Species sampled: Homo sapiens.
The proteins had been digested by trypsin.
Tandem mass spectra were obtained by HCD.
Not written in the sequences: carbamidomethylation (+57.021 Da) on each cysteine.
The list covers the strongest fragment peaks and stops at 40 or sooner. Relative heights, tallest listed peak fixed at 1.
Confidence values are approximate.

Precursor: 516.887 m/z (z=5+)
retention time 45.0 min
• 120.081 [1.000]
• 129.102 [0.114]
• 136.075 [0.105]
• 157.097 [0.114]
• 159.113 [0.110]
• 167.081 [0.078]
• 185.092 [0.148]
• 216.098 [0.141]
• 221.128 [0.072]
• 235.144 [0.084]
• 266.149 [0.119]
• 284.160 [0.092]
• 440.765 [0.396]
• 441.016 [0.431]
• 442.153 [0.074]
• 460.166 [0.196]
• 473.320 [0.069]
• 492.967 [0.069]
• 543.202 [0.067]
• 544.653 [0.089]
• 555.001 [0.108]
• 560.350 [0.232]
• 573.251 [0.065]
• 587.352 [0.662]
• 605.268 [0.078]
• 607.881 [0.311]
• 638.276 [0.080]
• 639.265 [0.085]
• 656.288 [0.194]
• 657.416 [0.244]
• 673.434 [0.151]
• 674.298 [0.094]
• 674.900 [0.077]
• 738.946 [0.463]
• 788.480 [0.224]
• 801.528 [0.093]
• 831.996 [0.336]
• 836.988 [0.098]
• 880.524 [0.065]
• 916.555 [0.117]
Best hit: NTEDITFPSVYVGLKDKLSGIRK
Assignment confidence: confident
Modifications: none | Molecular formula: C116H190N30O36 | Theoretical neutral mass: 2579.3959 Da | Bond coverage: 15 of 22 | Protein: Tripartite motif-containing protein 16 (TRIM16, O95361) | Protein positions: 290-312 | Species: Homo sapiens | Precursor neutral mass: 2579.399 Da | Order taken from the database: N1-T2, E3-D4, G13-K15, G20-K23
Peaks accounted for: 120.081: imm F, 587.352: y16(3+), 738.946: y13(2+), 831.996: y15(2+), 607.881: y11(2+), 657.416: y12(2+), 560.350: y5, 788.480: y14(2+), 460.166: b4, 656.288: b6-H2O, 673.434: y6, 185.092: internal PS, 216.098: b2, 266.149: internal PSV-H2O, 916.555: y8, 129.102: y1-H2O, 157.097: internal VG, 555.001: y15(3+), 136.075: imm Y, 674.298: b6, 801.528: y7, 284.160: internal PSV, 167.081: internal PS-H2O, 442.153: b4-H2O, 473.320: y4, 492.967: y13(3+), 573.251: b5, 880.524: y16(2+)